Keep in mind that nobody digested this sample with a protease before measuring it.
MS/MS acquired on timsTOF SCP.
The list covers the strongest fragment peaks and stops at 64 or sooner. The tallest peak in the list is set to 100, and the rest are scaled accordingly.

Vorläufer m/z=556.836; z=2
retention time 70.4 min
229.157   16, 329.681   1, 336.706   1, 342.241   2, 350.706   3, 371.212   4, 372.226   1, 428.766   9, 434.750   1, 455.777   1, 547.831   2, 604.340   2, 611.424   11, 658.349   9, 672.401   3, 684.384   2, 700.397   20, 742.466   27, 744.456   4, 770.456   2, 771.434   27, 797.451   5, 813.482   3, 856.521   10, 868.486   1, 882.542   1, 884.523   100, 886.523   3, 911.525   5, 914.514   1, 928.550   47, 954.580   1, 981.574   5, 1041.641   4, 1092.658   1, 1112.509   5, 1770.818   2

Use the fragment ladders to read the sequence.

The precursor has m/z 556.836 and charge 2+, which gives a neutral mass of 1111.657 Da.

y ladder as read from the C-terminus, with water plus a proton (19.018) as the base:
y2 229.157: +210.139 = a gap (could be L/I + P, in either order)
y3 342.241: +113.084 = L/I
y5 611.424: +269.183 = a gap (could be L/I + R, in either order)
y6 742.466: +131.042 = M
y7 928.550: +186.084 = W
y8 1041.641: +113.091 = L/I
From the final y ion to the whole peptide (MH+): 71.02 = A

b series (read from the N-terminus; start 1.007, a proton):
b? 371.212: +370.205 = unidentified residues
b? 658.349: +287.137 = a gap (could be M + R, or T + W, in either order)
b? 771.434: +113.085 = L/I
b? 884.523: +113.089 = L/I
b? 981.574: +97.051 = P
Between the last b ion and the whole peptide (MH+ - H2O): 113.08 = L/I

b 658.349 plus y 611.424 differs from the neutral mass plus two protons by 156.10 = R

The sequence assigned to this spectrum is ALWMRLLPL, and its computed mass is 1111.658 Da. The steps do not tell L from I, so the letters chosen there are not shown by the ladders.

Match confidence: firm, 99%
Annotated peaks:
ion	m/z
y2	229.16
y3	342.24
y5	611.42
y6	742.47
y7	928.55
y8	1041.64
b3	371.21
b5	658.35
b5²⁺	329.68
b6	771.43
b7	884.52
b8	981.57
y7-NH3	911.53
a7	856.52
precursor-H2O²⁺	547.83